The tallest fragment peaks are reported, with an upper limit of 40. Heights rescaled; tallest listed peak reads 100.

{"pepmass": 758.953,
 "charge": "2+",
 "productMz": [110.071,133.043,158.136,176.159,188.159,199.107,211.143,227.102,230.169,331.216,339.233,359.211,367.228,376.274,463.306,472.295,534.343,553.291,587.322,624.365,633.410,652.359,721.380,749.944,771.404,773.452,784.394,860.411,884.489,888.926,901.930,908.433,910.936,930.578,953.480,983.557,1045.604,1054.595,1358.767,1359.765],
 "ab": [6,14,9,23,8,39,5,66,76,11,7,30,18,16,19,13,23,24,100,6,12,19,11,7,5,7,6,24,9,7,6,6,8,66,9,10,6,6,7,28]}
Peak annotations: 376.274 y1 +K[+229.1629] | 463.306 y2 +S | 534.343 y3 +A | 633.410 y4 +V | 930.578 y7 +PSL | 1045.604 y8 +D | 359.211 b1 +[+229.1629]-E | 472.295 b2 +L | 587.322 b3 +D | 771.404 b5 +PS | 884.489 b6 +L | 983.557 b7 +V | 1054.595 b8 +A | 331.216 a1 | 749.944 prec-H2O^2+ | 230.169 cleaved tag
Hits:
- [+229.1629]-ELDPSLVASK[+229.1629] (very strong)
PTMs: a TMT 6/10/11-plex tag on the N-terminus and a TMT 6/10/11-plex tag on K10 | Elemental formula: C62[13C]8H119N13[15N]2O21 | Share of listed intensity explained: 53% | Bonds covered: 8 of 9 | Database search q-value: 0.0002 | Measured neutral mass: 1515.891 Da

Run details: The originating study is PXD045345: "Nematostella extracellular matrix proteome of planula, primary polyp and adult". In terms of species, the sample is from Nematostella vectensis. Experimental condition: material: decellularized mesoglea (extracellular matrix). Cleavage enzyme: trypsin. Instrument used: Q Exactive.